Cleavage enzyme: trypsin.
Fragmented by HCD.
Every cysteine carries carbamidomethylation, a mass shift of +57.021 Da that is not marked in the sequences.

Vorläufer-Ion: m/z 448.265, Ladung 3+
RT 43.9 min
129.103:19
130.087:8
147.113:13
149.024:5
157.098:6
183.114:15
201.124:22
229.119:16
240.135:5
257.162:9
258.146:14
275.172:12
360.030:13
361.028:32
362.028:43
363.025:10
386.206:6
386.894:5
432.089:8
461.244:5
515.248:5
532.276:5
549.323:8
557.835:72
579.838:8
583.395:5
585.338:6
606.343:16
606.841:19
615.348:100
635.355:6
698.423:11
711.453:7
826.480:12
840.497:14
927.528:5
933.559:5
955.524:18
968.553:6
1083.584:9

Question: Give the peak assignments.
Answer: y1 +K (147.11); y2 +Q (275.17); y4 +QE (532.28); y9 2+ (557.84); y10 2+ +D (615.35); b2 +LD (229.12); b5 +SLR (585.34); b6 +L (698.42); y1-H2O (129.10); y1-NH3 (130.09); y2-H2O (257.16); y2-NH3 (258.15); y3-H2O (386.21); y4-NH3 (515.25); y9-NH3 2+ (549.32); y10-H2O 2+ (606.34); y10-NH3 2+ (606.84); a2 (201.12)

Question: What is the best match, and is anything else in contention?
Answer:
* LDSLRLLQEQK: 99%

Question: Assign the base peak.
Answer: The peak at m/z 615.348 comes from y10 2+, that is, the last 10 residues (DSLRLLQEQK), charge 2+.

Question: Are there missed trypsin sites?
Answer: Uncut after R5; total 1.